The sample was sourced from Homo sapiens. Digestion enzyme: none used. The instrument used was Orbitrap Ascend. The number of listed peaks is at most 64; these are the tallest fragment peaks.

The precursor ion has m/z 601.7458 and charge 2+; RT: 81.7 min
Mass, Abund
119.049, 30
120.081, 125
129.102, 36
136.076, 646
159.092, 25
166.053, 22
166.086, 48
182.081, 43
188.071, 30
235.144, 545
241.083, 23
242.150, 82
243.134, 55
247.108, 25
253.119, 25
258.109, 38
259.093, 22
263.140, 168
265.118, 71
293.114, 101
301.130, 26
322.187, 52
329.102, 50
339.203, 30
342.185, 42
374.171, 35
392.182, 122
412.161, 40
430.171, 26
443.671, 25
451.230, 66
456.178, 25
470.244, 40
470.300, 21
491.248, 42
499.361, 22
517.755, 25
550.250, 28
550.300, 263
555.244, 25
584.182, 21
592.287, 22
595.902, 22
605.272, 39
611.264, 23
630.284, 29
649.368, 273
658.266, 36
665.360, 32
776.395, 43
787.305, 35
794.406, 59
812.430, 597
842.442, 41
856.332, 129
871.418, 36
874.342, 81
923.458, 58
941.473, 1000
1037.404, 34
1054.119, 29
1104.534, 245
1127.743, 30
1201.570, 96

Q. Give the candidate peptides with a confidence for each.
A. {"HYEPMESYF": "99%"}

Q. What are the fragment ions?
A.
* 120.081 = immonium F
* 136.076 = immonium Y
* 166.086 = y1
* 301.130 = b2
* 412.161 = b3-18
* 430.171 = b3
* 658.266 = b5
* 787.305 = b6
* 856.332 = b7-18
* 874.342 = b7
* 1037.404 = b8
Likely interfering peptide: VYEYVVERF, charge 2, m/z 602.31; its peaks: b2 263.140, y2 322.187, b3 392.182, y3 451.230, y4 550.300, b4 555.244, y5 649.368, y6 812.430, y7 941.473, y8 1104.534